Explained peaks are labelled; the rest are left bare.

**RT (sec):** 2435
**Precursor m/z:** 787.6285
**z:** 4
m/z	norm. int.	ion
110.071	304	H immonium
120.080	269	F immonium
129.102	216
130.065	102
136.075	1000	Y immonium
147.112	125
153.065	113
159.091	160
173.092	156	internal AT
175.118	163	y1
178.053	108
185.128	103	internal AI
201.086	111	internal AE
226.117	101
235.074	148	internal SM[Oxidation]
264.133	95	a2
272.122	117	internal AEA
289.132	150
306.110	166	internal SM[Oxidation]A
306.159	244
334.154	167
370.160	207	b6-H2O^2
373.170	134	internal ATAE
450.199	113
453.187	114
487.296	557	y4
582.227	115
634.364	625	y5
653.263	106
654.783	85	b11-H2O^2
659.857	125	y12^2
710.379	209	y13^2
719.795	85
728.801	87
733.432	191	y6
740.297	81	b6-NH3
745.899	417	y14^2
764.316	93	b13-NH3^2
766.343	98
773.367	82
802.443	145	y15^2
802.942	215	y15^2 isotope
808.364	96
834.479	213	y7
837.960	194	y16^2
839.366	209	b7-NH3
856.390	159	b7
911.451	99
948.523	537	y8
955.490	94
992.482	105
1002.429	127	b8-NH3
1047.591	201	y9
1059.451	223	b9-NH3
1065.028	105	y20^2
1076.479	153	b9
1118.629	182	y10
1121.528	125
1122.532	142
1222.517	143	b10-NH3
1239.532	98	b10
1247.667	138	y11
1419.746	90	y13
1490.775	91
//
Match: QYDVHNVYGYSM[Oxidation]AIATAEAVNTVFPSKR
Confidence in the match: 0.99
Precursor error: -9.0 ppm
Explained intensity: 74%
Backbone bonds with an ion: 18 of 27
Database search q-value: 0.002
Protein match: Maltase-glucoamylase (MGAM, A0A3Q2LDB5)
Residues: 607-634
Neutral mass: 3146.485 Da
Stretches of unproven order: Q1-V7, S11-M12, P25-K27

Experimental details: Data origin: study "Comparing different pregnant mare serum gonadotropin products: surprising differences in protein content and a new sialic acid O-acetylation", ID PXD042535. Organism(s): Equus caballus. Recorded for this sample: material: pregnant mare serum gonadotropin product; product: company B. The proteins had been digested by trypsin. MS instrument: Q Exactive.